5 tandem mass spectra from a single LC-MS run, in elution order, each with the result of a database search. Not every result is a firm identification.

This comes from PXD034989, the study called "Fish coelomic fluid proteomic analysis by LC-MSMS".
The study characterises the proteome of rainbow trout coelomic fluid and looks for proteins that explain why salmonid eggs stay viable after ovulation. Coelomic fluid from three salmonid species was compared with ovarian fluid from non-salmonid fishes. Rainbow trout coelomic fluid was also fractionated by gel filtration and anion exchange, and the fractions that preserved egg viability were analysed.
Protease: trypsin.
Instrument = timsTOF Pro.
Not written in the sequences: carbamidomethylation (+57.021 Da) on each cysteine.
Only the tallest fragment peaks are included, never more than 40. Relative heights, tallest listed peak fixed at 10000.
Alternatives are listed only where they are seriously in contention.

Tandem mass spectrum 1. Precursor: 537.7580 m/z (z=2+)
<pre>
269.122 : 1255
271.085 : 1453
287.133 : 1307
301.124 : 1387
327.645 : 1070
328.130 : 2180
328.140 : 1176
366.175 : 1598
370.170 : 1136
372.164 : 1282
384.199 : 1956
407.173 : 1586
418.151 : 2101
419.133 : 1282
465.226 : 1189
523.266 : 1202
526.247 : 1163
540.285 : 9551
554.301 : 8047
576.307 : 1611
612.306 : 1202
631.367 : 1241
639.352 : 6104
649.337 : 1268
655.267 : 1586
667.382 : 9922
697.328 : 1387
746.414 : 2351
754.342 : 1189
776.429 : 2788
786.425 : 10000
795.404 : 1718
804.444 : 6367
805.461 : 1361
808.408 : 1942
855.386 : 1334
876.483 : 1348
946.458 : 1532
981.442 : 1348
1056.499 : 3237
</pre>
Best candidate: QCFVHVER
Chance of being right: 99%
Elemental formula: C46H71N15O13S; Calculated monoisotopic mass: 1073.5076 Da; Precursor error: -5.8 ppm; Measured neutral mass: 1073.501 Da
Annotation:
<pre>
269.122 : 1255 ?
271.085 : 1453 b2-H2O
287.133 : 1307 y2-NH3
301.124 : 1387 ?
327.645 : 1070 b5-H2O²⁺
328.130 : 2180 ?
328.140 : 1176 b5-NH3²⁺
366.175 : 1598 int(HVE)
370.170 : 1136 ?
372.164 : 1282 ?
384.199 : 1956 ?
407.173 : 1586 int(CFV)
418.151 : 2101 b3-H2O
419.133 : 1282 b3-NH3
465.226 : 1189 y7-NH3²⁺
523.266 : 1202 y4-NH3
526.247 : 1163 ?
540.285 : 9551 y4
554.301 : 8047 ?
576.307 : 1611 ?
612.306 : 1202 ?
631.367 : 1241 ?
639.352 : 6104 y5
649.337 : 1268 ?
655.267 : 1586 b5-NH3
667.382 : 9922 ?
697.328 : 1387 ?
746.414 : 2351 ?
754.342 : 1189 b6-NH3
776.429 : 2788 ?
786.425 : 10000 y6
795.404 : 1718 ?
804.444 : 6367 ?
805.461 : 1361 ?
808.408 : 1942 ?
855.386 : 1334 ?
876.483 : 1348 ?
946.458 : 1532 y7
981.442 : 1348 ?
1056.499 : 3237 ?
</pre>

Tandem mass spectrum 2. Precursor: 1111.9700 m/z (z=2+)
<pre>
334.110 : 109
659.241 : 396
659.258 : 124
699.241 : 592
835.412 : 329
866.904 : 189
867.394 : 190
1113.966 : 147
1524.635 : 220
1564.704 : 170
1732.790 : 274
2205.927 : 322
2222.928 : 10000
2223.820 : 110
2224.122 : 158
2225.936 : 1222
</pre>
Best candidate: TCDNPAPEGGGATCLGSSSQTR
Chance of being right: 60%
Measured neutral mass: 2221.925 Da
Annotation:
<pre>
334.110 : 109 ?
659.241 : 396 b6
659.258 : 124 ?
699.241 : 592 ?
835.412 : 329 y8
866.904 : 189 y18²⁺
867.394 : 190 ?
1113.966 : 147 ?
1524.635 : 220 ?
1564.704 : 170 y16
1732.790 : 274 y18
2205.927 : 322 ?
2222.928 : 10000 p
2223.820 : 110 ?
2224.122 : 158 ?
2225.936 : 1222 ?
</pre>

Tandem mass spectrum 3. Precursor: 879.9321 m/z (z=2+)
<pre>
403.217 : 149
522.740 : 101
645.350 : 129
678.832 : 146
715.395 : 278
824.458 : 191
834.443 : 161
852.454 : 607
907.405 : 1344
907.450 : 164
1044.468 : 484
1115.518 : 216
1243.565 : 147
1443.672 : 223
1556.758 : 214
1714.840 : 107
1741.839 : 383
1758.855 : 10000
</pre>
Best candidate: TTLSLQAHPGSMCSIR
Chance of being right: 90%
Elemental formula: C72H123N23O24S2; Calculated monoisotopic mass: 1757.8553 Da; Precursor error: -3.2 ppm; Measured neutral mass: 1757.850 Da
Annotation:
<pre>
403.217 : 149 b4
522.740 : 101 y9²⁺
645.350 : 129 ?
678.832 : 146 y12²⁺
715.395 : 278 b7
824.458 : 191 a8
834.443 : 161 b8-H2O
852.454 : 607 b8
907.405 : 1344 y8
907.450 : 164 ?
1044.468 : 484 y9
1115.518 : 216 y10
1243.565 : 147 y11
1443.672 : 223 y13
1556.758 : 214 y14
1714.840 : 107 ?
1741.839 : 383 ?
1758.855 : 10000 p
</pre>

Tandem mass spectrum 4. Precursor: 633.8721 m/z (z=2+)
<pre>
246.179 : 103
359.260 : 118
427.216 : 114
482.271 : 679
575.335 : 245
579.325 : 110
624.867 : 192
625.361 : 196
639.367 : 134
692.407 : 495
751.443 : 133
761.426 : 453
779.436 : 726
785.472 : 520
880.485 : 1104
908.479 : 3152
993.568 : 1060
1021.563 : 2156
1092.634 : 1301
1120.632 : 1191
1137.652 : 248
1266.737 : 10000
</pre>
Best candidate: [Gln->pyro-Glu]-QTLRPLSELVK
Chance of being right: 99%
Elemental formula: C57H99N15O17; Calculated monoisotopic mass: 1265.7343 Da; Precursor error: -3.7 ppm; Measured neutral mass: 1265.730 Da
Annotation:
<pre>
246.179 : 103 y2
359.260 : 118 y3
427.216 : 114 int(PLSE)
482.271 : 679 b4
575.335 : 245 y5
579.325 : 110 b5
624.867 : 192 p-H2O²⁺
625.361 : 196 p-NH3²⁺
639.367 : 134 int(PLSELV)
692.407 : 495 b6
751.443 : 133 a7
761.426 : 453 b7-H2O
779.436 : 726 b7
785.472 : 520 y7
880.485 : 1104 a8
908.479 : 3152 b8
993.568 : 1060 a9
1021.563 : 2156 b9
1092.634 : 1301 a10
1120.632 : 1191 b10
1137.652 : 248 ?
1266.737 : 10000 p
</pre>

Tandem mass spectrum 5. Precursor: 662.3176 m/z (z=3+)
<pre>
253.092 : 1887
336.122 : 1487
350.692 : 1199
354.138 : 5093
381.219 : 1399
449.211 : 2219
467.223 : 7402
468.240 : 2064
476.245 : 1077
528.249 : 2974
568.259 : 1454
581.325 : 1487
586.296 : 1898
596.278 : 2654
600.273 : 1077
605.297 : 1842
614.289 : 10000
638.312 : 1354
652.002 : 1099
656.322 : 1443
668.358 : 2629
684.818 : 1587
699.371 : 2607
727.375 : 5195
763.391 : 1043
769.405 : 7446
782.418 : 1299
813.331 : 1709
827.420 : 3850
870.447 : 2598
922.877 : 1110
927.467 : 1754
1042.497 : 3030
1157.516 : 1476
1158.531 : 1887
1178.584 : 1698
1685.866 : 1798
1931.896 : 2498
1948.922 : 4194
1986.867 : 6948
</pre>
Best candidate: DHTLFLTDDGTTSLSSFK
Chance of being right: 99%
Elemental formula: C87H133N21O32; Calculated monoisotopic mass: 1983.9426 Da; Precursor error: -5.8 ppm; Measured neutral mass: 1983.931 Da
Annotation:
<pre>
253.092 : 1887 b2
336.122 : 1487 b3-H2O
350.692 : 1199 ?
354.138 : 5093 b3
381.219 : 1399 y3
449.211 : 2219 b4-H2O
467.223 : 7402 b4
468.240 : 2064 y4
476.245 : 1077 ?
528.249 : 2974 ?
568.259 : 1454 ?
581.325 : 1487 y5
586.296 : 1898 a5
596.278 : 2654 b5-H2O
600.273 : 1077 ?
605.297 : 1842 ?
614.289 : 10000 b5
638.312 : 1354 ?
652.002 : 1099 ?
656.322 : 1443 p-H2O³⁺
668.358 : 2629 y6
684.818 : 1587 ?
699.371 : 2607 ?
727.375 : 5195 b6
763.391 : 1043 ?
769.405 : 7446 y7
782.418 : 1299 ?
813.331 : 1709 ?
827.420 : 3850 ?
870.447 : 2598 y8
922.877 : 1110 ?
927.467 : 1754 y9
1042.497 : 3030 y10
1157.516 : 1476 y11
1158.531 : 1887 ?
1178.584 : 1698 ?
1685.866 : 1798 ?
1931.896 : 2498 ?
1948.922 : 4194 ?
1986.867 : 6948 ?
</pre>